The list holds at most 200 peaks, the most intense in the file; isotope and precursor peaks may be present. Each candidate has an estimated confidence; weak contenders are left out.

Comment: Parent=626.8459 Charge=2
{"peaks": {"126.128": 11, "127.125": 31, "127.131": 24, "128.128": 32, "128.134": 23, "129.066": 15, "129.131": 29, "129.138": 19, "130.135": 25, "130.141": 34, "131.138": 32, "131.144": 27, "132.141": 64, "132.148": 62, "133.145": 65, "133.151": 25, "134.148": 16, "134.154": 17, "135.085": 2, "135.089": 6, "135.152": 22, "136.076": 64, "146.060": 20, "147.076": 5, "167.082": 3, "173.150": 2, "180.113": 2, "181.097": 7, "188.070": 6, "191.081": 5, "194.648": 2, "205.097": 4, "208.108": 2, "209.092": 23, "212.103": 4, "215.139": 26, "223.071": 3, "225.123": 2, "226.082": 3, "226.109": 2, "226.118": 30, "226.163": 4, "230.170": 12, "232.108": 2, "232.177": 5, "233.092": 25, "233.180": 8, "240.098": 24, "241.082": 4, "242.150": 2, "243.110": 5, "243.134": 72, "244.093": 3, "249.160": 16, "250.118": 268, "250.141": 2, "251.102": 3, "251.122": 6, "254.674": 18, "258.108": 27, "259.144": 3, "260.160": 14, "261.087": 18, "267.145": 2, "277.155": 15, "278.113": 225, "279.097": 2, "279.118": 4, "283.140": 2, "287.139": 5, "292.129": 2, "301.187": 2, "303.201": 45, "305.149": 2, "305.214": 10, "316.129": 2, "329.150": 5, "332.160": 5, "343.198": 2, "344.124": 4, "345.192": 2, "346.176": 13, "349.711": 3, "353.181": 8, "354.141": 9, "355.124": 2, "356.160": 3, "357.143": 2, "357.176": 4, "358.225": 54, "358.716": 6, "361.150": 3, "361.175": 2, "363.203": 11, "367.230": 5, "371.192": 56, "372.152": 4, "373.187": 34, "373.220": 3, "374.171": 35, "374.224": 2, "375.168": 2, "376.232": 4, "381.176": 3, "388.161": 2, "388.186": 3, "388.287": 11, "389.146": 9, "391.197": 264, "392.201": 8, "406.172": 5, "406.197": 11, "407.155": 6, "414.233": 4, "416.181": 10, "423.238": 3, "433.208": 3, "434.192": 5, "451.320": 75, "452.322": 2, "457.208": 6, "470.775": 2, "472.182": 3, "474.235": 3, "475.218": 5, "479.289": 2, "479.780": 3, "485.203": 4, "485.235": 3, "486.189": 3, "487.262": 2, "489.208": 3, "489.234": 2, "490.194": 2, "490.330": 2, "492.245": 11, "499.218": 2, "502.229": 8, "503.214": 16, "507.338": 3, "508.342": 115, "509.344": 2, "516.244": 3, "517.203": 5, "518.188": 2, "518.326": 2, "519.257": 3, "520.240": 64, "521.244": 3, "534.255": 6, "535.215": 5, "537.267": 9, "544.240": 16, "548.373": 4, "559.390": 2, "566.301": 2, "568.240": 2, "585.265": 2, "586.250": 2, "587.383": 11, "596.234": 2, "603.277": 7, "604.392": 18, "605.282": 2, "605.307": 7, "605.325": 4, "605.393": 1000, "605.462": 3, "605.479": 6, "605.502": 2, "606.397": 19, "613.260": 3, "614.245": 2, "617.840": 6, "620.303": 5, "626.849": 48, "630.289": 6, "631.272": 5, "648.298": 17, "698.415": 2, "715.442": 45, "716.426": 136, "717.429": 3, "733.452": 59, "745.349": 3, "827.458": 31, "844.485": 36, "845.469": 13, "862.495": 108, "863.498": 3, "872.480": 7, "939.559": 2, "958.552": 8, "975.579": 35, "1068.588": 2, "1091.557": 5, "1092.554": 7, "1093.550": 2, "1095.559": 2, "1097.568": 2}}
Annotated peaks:
126.128	tag reporter
127.125	tag reporter
127.131	tag reporter
128.128	tag reporter
128.134	tag reporter
129.131	tag reporter
129.138	tag reporter
130.135	tag reporter
130.141	tag reporter
131.138	tag reporter
131.144	tag reporter
132.141	tag reporter
132.148	tag reporter
133.145	tag reporter
133.151	tag reporter
134.148	tag reporter
134.154	tag reporter
135.152	tag reporter
136.076	imm(Y)
215.139	internal LE-CO
225.123	internal LE-H2O
226.118	internal QP
240.098	internal EQ-H2O
243.134	internal LE
249.160	internal YL-CO
250.118	a2
251.122	a2 M+1
258.108	internal EQ
261.087	b2-NH3
277.155	internal YL
278.113	b2
279.118	b2 M+1
283.140	internal QPG
305.214	tag ion
353.181	internal LEQ-H2O
358.716	y4-NH3(2+)
363.203	a3
367.230	y4(2+)
371.192	internal LEQ
373.187	b3-H2O
374.171	b3-NH3
388.186	internal YLE-H2O
391.197	b3
392.201	b3 M+1
406.197	internal YLE
423.238	y5-NH3(2+)
451.320	y1
452.322	y1 M+1
479.289	y6-H2O(2+)
479.780	y6-NH3(2+)
490.330	y2-H2O
492.245	a4
502.229	b4-H2O
503.214	b4-NH3
508.342	y2
509.344	y2 M+1
520.240	b4
521.244	b4 M+1
534.255	internal YLEQ
587.383	y3-H2O
605.393	y3
617.840	precursor-H2O(2+)
620.303	a5
626.849	precursor(2+)
630.289	b5-H2O
631.272	b5-NH3
648.298	b5
715.442	y4-H2O
716.426	y4-NH3
717.429	y4-NH3 M+1
733.452	y4
745.349	b6
844.485	y5-H2O
845.469	y5-NH3
862.495	y5
863.498	y5 M+1
958.552	y6-NH3
975.579	y6
Putative peptide: NYLEQPGK[+304.2071] - very high
Formula: C50[13C]7H90N12[15N]2O17
Monoisotopic mass: 1251.6784 Da
Error: -0.9 ppm
Matched intensity: 84%
Bond coverage: 6 of 7
Protein: Sarcoplasmic/endoplasmic reticulum calcium ATPase 2 (Atp2a2, O55143)
Measured neutral mass: 1251.677 Da
Residues whose order the peaks leave open: N1-Y2

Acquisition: Taxon: Mus musculus. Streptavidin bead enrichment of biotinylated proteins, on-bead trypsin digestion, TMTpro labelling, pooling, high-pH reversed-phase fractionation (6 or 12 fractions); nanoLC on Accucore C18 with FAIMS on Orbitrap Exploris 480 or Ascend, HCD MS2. Digestion: trypsin. Fragmentation was done with HCD.